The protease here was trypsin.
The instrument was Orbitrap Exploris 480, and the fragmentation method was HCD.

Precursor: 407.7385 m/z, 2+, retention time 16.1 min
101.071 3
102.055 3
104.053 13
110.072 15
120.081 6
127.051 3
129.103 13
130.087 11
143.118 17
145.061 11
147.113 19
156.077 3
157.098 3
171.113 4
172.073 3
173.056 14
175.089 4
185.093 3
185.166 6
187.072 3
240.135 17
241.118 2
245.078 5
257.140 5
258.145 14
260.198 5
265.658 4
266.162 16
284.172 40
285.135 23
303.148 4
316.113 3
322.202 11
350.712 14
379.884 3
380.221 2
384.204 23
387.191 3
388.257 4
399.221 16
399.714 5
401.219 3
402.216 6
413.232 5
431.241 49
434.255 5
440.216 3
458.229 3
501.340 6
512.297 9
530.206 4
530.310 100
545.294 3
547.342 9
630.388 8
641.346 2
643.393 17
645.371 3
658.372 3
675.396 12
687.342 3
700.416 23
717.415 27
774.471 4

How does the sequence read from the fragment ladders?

Precursor: m/z 407.7385; charge: 2+; neutral mass: 813.462 Da.

y ladder, starting at 19.018 for water plus a proton, read from the C-terminus:
y1 147.113: +128.095 = K
y2 284.172: +137.059 = H
y3 431.241: +147.069 = F
y4 530.310: +99.069 = V
y5 643.393: +113.083 = L/I
y6 700.416: +57.023 = G
From the end of the y ladder to the whole peptide (MH+): 114.05 = N

It matches NGIVFHK, which is 813.450 Da by calculation. The steps do not tell L from I, so the letters chosen there are not shown by the ladders.

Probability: 90%
Ions assigned:
m/z 147.113: y1
m/z 284.172: y2
m/z 431.241: y3
m/z 530.310: y4
m/z 265.658: y4^2+
m/z 643.393: y5
m/z 322.202: y5^2+
m/z 700.416: y6
m/z 350.712: y6^2+
m/z 172.073: b2
m/z 129.103: y1-18
m/z 130.087: y1-17
m/z 266.162: y2-18
m/z 413.232: y3-18
m/z 512.297: y4-18
m/z 399.221: precursor-17^2+
m/z 143.118: internal-GI-28
m/z 171.113: internal-GI
m/z 257.140: internal-FH-28
m/z 285.135: internal-FH
m/z 384.204: internal-VFH
m/z 110.072: imm(H)
m/z 120.081: imm(F)
Likely interfering peptide: MADEVQIMRK [z=3] - y3 434.255, y4 547.342, y5 675.396, y6 774.471